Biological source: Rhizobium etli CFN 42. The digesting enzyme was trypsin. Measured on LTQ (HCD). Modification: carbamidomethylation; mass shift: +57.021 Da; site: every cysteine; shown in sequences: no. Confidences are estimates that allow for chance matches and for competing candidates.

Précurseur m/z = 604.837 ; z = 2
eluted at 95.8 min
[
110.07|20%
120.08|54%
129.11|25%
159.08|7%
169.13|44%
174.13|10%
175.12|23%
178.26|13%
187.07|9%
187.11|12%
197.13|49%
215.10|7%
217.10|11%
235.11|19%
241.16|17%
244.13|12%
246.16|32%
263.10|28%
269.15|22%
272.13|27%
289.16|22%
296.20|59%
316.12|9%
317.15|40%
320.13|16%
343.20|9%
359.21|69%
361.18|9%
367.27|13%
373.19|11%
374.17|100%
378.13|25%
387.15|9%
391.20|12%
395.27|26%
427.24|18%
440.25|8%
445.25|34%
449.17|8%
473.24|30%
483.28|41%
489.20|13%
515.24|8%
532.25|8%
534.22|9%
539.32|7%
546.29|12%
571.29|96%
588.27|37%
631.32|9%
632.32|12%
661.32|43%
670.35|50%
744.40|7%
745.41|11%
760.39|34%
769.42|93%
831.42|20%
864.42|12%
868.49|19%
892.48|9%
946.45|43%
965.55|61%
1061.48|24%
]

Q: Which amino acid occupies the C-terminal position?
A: R = arginine.

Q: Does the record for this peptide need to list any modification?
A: None.

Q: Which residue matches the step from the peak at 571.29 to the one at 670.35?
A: The peaks are 99.06 apart, matching valine (V) with residue mass 99.07.

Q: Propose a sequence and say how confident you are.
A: SGVPVVVPDPSR, very high, 99%

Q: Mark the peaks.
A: 175.12: y(1) | 359.21: y(3) | 571.29: y(5) | 670.35: y(6) | 769.42: y(7) | 868.49: y(8) | 965.55: y(9) | 483.28: y(9)(2+) | 244.13: b(3) | 440.25: b(5) | 539.32: b(6) | 296.20: int VPV | 395.27: int VPVV
Apparently also in the isolation window: FDDAVDELER (2+, m/z 604.78): 263.10: b(2) | 378.13: b(3) | 449.17: b(4) | 546.29: y(4) | 661.32: y(5) | 760.39: y(6) | 831.42: y(7) | 946.45: y(8) | 1061.48: y(9)